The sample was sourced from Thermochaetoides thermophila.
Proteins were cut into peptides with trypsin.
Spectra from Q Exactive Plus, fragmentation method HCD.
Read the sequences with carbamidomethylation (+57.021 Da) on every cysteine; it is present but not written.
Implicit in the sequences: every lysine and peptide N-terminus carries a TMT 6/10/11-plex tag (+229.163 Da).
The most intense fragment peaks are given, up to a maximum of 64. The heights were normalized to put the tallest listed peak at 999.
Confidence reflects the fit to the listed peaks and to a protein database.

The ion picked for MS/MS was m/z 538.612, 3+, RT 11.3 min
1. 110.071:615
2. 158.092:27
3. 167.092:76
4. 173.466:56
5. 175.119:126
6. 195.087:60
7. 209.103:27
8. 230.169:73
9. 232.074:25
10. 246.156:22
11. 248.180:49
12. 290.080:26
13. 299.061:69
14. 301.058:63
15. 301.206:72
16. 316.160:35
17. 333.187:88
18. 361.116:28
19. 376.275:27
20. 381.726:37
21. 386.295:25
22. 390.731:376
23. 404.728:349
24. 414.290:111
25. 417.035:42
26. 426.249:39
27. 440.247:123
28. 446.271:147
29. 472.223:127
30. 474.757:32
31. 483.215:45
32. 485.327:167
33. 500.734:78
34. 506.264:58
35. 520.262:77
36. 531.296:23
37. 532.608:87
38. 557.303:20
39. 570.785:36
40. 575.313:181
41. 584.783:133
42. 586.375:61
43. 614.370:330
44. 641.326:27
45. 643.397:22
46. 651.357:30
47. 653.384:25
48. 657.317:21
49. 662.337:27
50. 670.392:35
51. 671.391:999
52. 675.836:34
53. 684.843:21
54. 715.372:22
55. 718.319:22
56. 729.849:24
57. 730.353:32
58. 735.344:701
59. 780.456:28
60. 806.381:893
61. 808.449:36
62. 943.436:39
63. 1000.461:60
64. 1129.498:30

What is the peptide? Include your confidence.
ALAEGHACEISAR (secure)

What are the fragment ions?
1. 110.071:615 imm H
2. 158.092:27 y1-17
3. 167.092:76 internal-GH-28
4. 173.466:56 unknown
5. 175.119:126 y1
6. 195.087:60 internal-GH
7. 209.103:27 internal-HA
8. 230.169:73 cleaved tag
9. 232.074:25 internal-AC
10. 246.156:22 y2
11. 248.180:49 unknown
12. 290.080:26 internal-CE
13. 299.061:69 unknown
14. 301.058:63 unknown
15. 301.206:72 b1
16. 316.160:35 y3-17
17. 333.187:88 y3
18. 361.116:28 internal-ACE
19. 376.275:27 unknown
20. 381.726:37 unknown
21. 386.295:25 a2
22. 390.731:376 unknown
23. 404.728:349 b6^2+
24. 414.290:111 b2
25. 417.035:42 unknown
26. 426.249:39 unknown
27. 440.247:123 b7^2+
28. 446.271:147 y4
29. 472.223:127 y8^2+
30. 474.757:32 unknown
31. 483.215:45 unknown
32. 485.327:167 b3
33. 500.734:78 y9^2+
34. 506.264:58 unknown
35. 520.262:77 b8^2+
36. 531.296:23 unknown
37. 532.608:87 prec-18^3+
38. 557.303:20 y5-18
39. 570.785:36 unknown
40. 575.313:181 y5
41. 584.783:133 b9^2+
42. 586.375:61 a4
43. 614.370:330 b4
44. 641.326:27 b10^2+
45. 643.397:22 a5
46. 651.357:30 unknown
47. 653.384:25 b5-18
48. 657.317:21 y12^2+
49. 662.337:27 unknown
50. 670.392:35 unknown
51. 671.391:999 b5
52. 675.836:34 b11-18^2+
53. 684.843:21 b11^2+
54. 715.372:22 unknown
55. 718.319:22 y6-17
56. 729.849:24 unknown
57. 730.353:32 unknown
58. 735.344:701 y6
59. 780.456:28 a6
60. 806.381:893 y7
61. 808.449:36 b6
62. 943.436:39 y8
63. 1000.461:60 y9
64. 1129.498:30 y10

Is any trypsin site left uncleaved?
Missed sites: 0.

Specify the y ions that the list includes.
y1, y2, y3, y4, y5, y6, y7, y8, y9, y10 and y12.

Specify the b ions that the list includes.
b1, b2, b3, b4, b5, b6, b7, b8, b9, b10 and b11.